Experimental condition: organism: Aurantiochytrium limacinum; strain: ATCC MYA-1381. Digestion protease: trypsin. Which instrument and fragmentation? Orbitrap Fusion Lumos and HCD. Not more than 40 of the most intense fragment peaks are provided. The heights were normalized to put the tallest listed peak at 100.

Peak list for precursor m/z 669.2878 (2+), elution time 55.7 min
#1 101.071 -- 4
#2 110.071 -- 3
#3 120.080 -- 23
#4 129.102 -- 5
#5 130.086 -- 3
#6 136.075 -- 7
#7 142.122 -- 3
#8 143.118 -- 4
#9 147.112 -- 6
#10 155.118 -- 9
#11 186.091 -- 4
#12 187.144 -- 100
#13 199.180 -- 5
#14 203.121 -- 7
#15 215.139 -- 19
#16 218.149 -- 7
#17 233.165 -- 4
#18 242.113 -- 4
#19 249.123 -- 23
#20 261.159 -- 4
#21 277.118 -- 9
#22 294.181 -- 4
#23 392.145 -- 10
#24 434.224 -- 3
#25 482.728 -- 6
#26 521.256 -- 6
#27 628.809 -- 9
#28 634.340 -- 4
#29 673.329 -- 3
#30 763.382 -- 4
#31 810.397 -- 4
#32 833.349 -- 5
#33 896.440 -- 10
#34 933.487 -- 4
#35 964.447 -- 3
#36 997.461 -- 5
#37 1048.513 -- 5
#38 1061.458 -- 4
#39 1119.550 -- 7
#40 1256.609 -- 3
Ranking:
#1 FEDLNM[Oxidation]DYFK	very strong, 99%
Mods: oxidation on M6
Calculated mass: 1336.5646 Da
Mass error: -2.6 ppm
Observed mass: 1336.561 Da
Marked peaks:
120.080: imm. F
129.102: y1-H2O
130.086: y1-NH3
136.075: imm. Y
147.112: y1
249.123: a2
277.118: b2
294.181: y2
392.145: b3
833.349: y6
997.461: y8-CH4SO
1061.458: y8